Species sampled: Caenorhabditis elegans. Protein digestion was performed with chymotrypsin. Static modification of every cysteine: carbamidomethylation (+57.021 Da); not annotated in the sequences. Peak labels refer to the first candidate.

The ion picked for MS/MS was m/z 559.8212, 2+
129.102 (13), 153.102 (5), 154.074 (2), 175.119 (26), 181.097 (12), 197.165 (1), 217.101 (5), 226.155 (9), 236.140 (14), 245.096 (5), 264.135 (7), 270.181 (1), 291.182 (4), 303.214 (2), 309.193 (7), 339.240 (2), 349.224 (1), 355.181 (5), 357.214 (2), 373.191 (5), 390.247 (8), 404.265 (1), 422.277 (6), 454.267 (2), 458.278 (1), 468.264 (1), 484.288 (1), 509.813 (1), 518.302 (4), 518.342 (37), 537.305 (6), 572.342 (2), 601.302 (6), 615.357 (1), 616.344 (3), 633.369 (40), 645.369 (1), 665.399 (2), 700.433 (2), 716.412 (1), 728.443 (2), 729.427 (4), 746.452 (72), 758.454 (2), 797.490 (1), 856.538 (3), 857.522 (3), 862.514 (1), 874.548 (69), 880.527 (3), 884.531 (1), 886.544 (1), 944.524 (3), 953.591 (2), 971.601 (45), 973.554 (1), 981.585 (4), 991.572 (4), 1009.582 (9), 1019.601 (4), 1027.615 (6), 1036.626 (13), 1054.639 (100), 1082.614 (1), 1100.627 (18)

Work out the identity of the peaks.
175.119: y1 +R
303.214: y2 +K
390.247: y3 +S
518.342: y4 +K
633.369: y5 +D
746.452: y6 +L
874.548: y7 +K
971.601: y8 +P
245.096: b2 +M[Oxidation]P
373.191: b3 +K
601.302: b5 +LD
944.524: b8 +KSK
615.357: y5-H2O
616.344: y5-NH3
728.443: y6-H2O
729.427: y6-NH3
856.538: y7-H2O
857.522: y7-NH3
953.591: y8-H2O
181.097: b2-CH4SO
309.193: b3-CH4SO
355.181: b3-H2O
422.277: b4-CH4SO
468.264: b4-H2O
537.305: b5-CH4SO
665.399: b6-CH4SO
880.527: b8-CH4SO
217.101: a2
226.155: int(PK)
339.240: int(PKL)
357.214: int(KLD)
454.267: int(PKLD)

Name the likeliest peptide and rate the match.
M[Oxidation]PKLDKSKR (0.99)

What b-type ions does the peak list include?
b2, b3, b5 and b8.

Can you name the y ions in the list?
y1, y2, y3, y4, y5, y6, y7 and y8.